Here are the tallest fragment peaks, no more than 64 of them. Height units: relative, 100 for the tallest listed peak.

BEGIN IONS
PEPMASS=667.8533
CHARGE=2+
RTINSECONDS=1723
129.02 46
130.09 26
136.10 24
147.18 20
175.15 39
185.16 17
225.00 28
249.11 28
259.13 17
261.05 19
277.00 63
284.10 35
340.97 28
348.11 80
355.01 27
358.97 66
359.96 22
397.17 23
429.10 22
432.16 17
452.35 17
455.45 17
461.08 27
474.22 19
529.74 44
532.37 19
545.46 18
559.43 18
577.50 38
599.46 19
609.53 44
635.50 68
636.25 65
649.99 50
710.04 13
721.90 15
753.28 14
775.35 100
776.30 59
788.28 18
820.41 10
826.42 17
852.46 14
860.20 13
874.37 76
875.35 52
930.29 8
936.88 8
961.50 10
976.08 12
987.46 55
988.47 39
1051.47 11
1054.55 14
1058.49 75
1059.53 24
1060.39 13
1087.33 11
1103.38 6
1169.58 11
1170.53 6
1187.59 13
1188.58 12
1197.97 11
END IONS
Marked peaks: 175.15 -> y1; 249.11 -> a2; 277.00 -> b2; 348.11 -> b3; 432.16 -> y3; 461.08 -> b4; 529.74 -> y9^2; 775.35 -> y6; 776.30 -> y6 iso1; 874.37 -> y7; 875.35 -> y7 iso1; 987.46 -> y8; 988.47 -> y8 iso1; 1058.49 -> y9; 1059.53 -> y9 iso1; 1169.58 -> y10-18; 1187.59 -> y10; 1188.58 -> y10 iso1
Peptide call: M(+15.99)EALVTELKER 0.99
Monoisotopic mass: 1333.6912 Da; Matched intensity: 44%; Cleavages seen: 7 of 10; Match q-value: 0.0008; Measured neutral mass: 1333.692 Da; Order taken from the database: T6-L8, K9-E10

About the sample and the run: In terms of species, the sample is from Xenopus laevis. Sample details: material: egg extract; extract: biotinylated H3.3 N-terminal tail peptide pull-down, streptavidin beads. Protein cleavage by trypsin. Instrument: Orbitrap Fusion (fragmentation by HCD). Fragment masses are of low resolution, good to about 0.5 m/z.